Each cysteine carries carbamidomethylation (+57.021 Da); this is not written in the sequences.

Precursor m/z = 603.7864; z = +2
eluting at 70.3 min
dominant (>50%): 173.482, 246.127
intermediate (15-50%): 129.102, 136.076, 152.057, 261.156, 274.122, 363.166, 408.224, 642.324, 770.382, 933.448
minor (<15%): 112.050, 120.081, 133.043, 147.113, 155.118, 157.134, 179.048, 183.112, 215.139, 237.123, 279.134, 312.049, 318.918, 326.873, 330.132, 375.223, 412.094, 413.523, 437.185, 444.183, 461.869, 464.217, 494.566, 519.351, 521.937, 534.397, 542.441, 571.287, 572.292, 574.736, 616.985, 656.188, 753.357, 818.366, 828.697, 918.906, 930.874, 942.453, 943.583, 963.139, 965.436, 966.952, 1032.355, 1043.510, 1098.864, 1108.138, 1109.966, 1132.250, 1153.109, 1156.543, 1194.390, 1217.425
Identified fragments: 246.127 is a2, 933.448 is y7, 136.076 is Y immonium, 274.122 is b2, 408.224 is y3, 770.382 is y6, 642.324 is y5, 129.102 is y1-H2O, 363.166 is int(YQA), 261.156 is y2, 120.081 is F immonium, 753.357 is y6-NH3, 133.043 is a1, 437.185 is b3, 571.287 is y4, 147.113 is y1
Match: CLYQAYFNK 0.99
Calculated monoisotopic mass: 1205.5539 Da | Precursor mass error: +3.6 ppm | Explained intensity: 47% | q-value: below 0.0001

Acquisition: The sample material stems from Chlamydomonas reinhardtii. Recorded for this sample: material: soluble secretome of mating gametes; extract: SDS-PAGE gel slice, tryptic digest. The proteins underwent trypsin digestion. These are HCD spectra acquired on Orbitrap Fusion.